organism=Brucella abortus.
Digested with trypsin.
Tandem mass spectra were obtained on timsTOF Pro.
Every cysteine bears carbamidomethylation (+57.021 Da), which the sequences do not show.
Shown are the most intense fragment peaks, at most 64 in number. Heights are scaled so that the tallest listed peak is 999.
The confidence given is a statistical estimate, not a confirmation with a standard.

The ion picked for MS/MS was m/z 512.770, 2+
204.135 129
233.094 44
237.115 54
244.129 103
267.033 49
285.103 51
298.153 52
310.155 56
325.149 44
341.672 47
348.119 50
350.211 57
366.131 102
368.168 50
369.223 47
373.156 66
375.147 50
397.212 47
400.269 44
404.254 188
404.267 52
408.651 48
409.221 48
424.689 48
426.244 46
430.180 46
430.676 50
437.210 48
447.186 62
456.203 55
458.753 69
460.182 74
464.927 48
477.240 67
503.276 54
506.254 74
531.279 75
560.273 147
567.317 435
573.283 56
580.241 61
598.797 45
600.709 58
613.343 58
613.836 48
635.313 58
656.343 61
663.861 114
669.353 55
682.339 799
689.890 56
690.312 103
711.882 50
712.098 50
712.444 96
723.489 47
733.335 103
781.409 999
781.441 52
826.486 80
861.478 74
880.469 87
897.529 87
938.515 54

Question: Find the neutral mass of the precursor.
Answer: The m/z less the proton mass (1.00728), all multiplied by 2, is 1023.525 Da.

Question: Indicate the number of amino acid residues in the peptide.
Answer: The peptide is 10 residues long.

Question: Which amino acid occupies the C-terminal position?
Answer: K = lysine.

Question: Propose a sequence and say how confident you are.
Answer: SGVVDYSIGK, 0.99

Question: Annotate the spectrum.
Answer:
  204.135 y2
  244.129 b3
  341.672 y6++
  348.119 internal DYS-H2O
  366.131 internal DYS
  404.254 y4
  567.317 y5
  682.339 y6
  690.312 b7-H2O
  781.409 y7
  880.469 y8
Probable co-eluting peptide: VLTGGVDANALQRPK, charge 3, m/z 513.63; its peaks: y3 400.269, y6 712.444, y7 826.486, y8 897.529